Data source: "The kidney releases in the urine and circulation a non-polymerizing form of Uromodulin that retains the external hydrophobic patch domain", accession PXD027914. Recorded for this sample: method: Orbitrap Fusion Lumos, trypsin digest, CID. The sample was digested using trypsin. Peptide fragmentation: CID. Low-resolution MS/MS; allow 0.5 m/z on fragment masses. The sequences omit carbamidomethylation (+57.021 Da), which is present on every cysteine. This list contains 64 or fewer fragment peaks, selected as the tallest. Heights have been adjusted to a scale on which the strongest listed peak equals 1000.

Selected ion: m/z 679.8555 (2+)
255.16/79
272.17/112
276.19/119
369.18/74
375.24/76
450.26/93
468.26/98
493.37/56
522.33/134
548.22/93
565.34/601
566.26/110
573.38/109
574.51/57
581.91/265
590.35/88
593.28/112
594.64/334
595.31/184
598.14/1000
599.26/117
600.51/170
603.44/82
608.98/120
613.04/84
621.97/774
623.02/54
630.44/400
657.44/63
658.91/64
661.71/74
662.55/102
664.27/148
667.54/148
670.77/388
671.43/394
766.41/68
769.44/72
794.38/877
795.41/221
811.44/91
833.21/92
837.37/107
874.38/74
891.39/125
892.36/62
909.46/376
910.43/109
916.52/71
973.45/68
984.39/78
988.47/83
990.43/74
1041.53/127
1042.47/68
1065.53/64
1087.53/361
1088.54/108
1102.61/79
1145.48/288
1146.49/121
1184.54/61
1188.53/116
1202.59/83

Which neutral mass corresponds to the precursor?
Take the m/z, subtract 1.00728, multiply what remains by 2, and you get 1357.696 Da.

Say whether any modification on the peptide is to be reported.
No, nothing to report.

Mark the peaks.
y2-NH3: 255.16
y2: 272.17
b3-H2O: 276.19
b4: 450.26
b5-NH3: 548.22
b5: 565.34
b5 13C: 566.26
y10^2+: 581.91
y5: 590.35
y11^2+: 630.44
precursor-H2O^2+: 670.77
b7: 769.44
y7: 794.38
y7 13C: 795.41
y8-H2O: 891.39
y8: 909.46
y8 13C: 910.43
b8: 916.52
b9: 973.45
y9: 1065.53
b10: 1087.53
b10 13C: 1088.54
b11: 1184.54

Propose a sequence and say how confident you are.
VPPRDGFFGNPR
Confidence: 99%

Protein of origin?
Immunoglobulin heavy constant mu (IGHM, P01871), residues 117 to 128; number of other genes with the same peptide: 1.